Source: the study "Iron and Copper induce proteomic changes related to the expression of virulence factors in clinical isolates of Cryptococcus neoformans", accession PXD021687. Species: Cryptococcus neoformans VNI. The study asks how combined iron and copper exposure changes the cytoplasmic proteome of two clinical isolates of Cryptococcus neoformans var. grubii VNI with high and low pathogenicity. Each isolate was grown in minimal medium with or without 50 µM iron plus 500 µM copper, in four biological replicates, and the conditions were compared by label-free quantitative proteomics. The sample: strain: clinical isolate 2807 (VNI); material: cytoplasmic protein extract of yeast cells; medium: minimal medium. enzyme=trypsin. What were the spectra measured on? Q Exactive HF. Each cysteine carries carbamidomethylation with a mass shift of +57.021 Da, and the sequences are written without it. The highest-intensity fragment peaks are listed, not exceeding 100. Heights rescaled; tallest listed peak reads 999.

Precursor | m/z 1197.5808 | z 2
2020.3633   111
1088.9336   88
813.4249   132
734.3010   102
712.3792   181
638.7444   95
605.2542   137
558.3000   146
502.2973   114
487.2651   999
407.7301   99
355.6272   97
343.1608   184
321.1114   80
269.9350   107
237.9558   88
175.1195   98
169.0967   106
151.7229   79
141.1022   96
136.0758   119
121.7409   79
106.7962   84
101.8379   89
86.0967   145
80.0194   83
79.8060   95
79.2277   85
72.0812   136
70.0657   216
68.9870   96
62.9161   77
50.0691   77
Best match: APYSADEILEYLDTPASAPGWK [90%]
Modifications: none; Error: +1.8 ppm; Intensity explained: 49%; Bond coverage: 6 of 21; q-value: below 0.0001; Protein match: Dihydroxyacetone kinase (CNAG_02799, J9VIA1); Position in protein: 332-353; Species: Cryptococcus neoformans; Order not fixed by the main ion series: A1-P2, Y3-D6, I8-T14, P15-S17, P19-K22
Annotation:
487.27 → y4
558.30 → y5
813.42 → y8
169.10 → b2
605.25 → b6
734.30 → b7
141.10 → a2
70.07 → imm P
86.10 → imm L/I
136.08 → imm Y